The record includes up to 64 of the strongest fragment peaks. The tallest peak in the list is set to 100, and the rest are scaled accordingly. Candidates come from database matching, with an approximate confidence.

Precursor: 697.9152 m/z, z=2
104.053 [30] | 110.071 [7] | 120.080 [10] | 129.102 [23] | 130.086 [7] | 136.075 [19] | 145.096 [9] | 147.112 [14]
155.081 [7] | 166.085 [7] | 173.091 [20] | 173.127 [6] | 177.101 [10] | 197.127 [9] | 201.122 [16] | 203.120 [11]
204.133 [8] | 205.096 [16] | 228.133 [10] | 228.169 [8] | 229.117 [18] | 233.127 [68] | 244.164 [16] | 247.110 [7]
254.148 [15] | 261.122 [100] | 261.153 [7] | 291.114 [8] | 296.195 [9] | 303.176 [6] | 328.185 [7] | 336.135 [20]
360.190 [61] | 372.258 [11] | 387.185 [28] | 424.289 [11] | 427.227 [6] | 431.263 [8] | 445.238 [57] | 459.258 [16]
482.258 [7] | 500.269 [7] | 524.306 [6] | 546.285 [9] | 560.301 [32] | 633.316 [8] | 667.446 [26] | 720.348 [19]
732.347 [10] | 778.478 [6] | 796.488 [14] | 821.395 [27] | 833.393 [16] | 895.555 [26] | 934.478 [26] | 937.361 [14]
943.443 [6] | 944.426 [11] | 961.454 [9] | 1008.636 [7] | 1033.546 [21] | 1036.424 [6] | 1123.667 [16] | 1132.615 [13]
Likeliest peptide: ATVDIVEPVVKPK (prob. 99%)
Modifications: none; Bond coverage: 9 of 12; Source protein: Uncharacterized LOC115591284 (LOC115591284, A0A671UTC1); Protein positions: 980-992; Taxon: Sparus aurata; Measured neutral mass: 1393.816 Da
Peak identities: 147.112 y1 +K, 244.164 y2 +P, 372.258 y3 +K, 667.446 y6 +PVV, 796.488 y7 +E, 895.555 y8 +V, 1008.636 y9 +I, 1123.667 y10 +D, 173.091 b2 +AT, 387.185 b4 +VD, 500.269 b5 +I, 129.102 y1-H2O, 130.086 y1-NH3, 778.478 y7-H2O, 155.081 b2-H2O, 254.148 b3-H2O, 482.258 b5-H2O, 145.096 a2, 296.195 PVV internal, 328.185 VDI internal, 424.289 PVVK internal
Further peaks fit a co-eluting peptide: GFMVQTGDPTGTGK/2 at m/z 698.33, with 204.133 y2, 205.096 b2, 336.135 b3, 560.301 y6, 732.347 y8, 833.393 y9, 961.454 y10

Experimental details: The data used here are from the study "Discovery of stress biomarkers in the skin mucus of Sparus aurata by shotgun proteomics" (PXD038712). The sample comes from Sparus aurata. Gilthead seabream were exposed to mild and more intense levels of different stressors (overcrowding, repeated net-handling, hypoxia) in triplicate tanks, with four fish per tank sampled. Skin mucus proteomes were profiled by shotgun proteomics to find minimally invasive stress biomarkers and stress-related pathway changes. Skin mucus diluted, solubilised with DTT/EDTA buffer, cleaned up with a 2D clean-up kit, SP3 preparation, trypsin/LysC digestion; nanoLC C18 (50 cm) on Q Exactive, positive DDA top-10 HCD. The sample: material: skin mucus; treatment: hypoxia. Digestion: trypsin. Instrument = Q Exactive.